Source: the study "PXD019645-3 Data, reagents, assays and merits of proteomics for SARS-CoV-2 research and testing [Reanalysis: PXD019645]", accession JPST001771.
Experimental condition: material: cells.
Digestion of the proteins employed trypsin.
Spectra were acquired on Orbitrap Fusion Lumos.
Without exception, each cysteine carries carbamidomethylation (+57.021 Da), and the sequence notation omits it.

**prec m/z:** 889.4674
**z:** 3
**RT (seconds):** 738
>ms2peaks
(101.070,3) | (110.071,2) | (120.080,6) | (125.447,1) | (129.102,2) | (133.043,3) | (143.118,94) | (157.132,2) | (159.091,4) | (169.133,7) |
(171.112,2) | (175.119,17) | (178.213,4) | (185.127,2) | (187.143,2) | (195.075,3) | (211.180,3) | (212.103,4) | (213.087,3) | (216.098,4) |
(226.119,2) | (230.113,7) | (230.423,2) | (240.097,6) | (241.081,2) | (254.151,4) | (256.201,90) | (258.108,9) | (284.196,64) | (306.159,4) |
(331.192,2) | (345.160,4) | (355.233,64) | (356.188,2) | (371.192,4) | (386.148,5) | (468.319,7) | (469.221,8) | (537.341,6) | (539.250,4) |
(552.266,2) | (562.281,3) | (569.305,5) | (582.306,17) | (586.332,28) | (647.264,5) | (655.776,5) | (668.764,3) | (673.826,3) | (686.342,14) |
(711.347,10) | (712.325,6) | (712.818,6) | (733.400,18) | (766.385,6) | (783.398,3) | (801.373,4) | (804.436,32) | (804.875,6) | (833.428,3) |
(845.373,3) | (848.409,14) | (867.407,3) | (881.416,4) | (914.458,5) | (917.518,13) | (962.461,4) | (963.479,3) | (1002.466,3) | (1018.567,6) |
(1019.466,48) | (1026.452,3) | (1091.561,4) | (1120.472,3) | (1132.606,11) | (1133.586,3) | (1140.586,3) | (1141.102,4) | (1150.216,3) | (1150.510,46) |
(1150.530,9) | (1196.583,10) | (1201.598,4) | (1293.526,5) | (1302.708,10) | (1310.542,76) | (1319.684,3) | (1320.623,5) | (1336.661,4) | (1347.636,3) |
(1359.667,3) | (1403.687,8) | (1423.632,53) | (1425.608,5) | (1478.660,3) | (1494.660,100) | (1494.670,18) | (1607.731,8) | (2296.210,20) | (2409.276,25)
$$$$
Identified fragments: y1 = 175.119 | y5 = 586.332 | y6 = 733.400 | y7 = 804.436 | y8 = 917.518 | y9 = 1018.567 | y10 = 1132.606 | y12 = 1302.708 | y21 = 2296.210 | y22 = 2409.276 | b2 = 258.108 | b3 = 371.192 | b7 = 783.398 | b13^2 = 711.347 | y5-NH3 = 569.305 | b2-H2O = 240.097 | b2-NH3 = 241.081 | b5-NH3 = 539.250 | b7-NH3 = 766.385 | b10-H2O = 1150.530 | b12-NH3 = 1347.636 | b12-H2O^2 = 673.826 | b13-H2O = 1403.687 | a1 = 101.070 | a2 = 230.113 | int. PVG = 254.151 | int. PQC = 386.148 | Imm-F = 120.080 | Imm-C(cam) = 133.043
Candidates:
#1 QEINAARPQCPVGLNTLAFPSINR, 99%
Mods: only the fixed ones | Molecular formula: C115H188N36O35S | Intensity explained: 23% | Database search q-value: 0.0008